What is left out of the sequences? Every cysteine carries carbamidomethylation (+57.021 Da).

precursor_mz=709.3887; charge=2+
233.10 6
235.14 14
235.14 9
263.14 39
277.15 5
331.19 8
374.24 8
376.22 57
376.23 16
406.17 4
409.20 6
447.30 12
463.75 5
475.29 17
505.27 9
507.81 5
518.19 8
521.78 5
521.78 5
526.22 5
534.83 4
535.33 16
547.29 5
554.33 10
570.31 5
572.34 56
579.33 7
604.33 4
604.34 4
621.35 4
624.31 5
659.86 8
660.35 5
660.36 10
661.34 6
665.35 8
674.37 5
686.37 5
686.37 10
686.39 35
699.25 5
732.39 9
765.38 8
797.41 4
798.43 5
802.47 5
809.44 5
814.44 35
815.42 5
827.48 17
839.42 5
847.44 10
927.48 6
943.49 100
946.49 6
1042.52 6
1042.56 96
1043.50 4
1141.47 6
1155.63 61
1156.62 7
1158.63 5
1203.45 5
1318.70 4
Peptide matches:
* VYLVEQNPTIGGK (high, 99%)
Chemical formula: C64H104N16O20
Precursor error: +1.1 ppm
Intensity explained: 65%
Backbone bonds with an ion: 9 of 12
Species: Candidatus Lokiarchaeum
Precursor neutral mass: 1416.763 Da
Peak annotations: y4+ (374.24), y6+ (572.34), y7+ (686.39), y8+ (814.44), y10+ (1042.56), y10++ (521.78), y11+ (1155.63), y12+ (1318.70), y12++ (659.86), b2+ (263.14), b3+ (376.22), b4+ (475.29), b5+ (604.33), b6+ (732.39), b8+ (943.49), y6-H2O+ (554.33), y8-NH3+ (797.41), a2+ (235.14), y12++ iso1 (660.36)

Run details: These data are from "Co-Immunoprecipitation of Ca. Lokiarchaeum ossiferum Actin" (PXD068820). The sample material stems from Candidatus Lokiarchaeum ossiferum. Sample conditions: material: formaldehyde-crosslinked cell lysate; treatment: anti-Lokiactin antibody pull-down; extract: immunoprecipitation, on-bead digest. Enzymatic digestion was performed using trypsin. These spectra were measured on timsTOF HT.